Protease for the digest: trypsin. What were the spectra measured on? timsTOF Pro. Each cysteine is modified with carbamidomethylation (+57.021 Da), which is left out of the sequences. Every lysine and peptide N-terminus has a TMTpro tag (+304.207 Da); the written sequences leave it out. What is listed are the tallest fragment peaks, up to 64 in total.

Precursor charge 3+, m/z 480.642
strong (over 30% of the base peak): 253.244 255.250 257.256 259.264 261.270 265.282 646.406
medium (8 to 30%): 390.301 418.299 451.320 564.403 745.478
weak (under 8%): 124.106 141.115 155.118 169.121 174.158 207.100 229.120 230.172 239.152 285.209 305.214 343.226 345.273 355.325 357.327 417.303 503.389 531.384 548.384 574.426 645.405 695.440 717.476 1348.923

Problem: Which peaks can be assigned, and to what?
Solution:
y1: 451.32
y2: 564.40
y3: 695.44
b1: 418.30
b2: 531.38
b3: 646.41
b4: 745.48
a1: 390.30
a2: 503.39
whole tag: 305.21

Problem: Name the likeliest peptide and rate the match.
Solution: ILDVMLK
ID confidence: 99%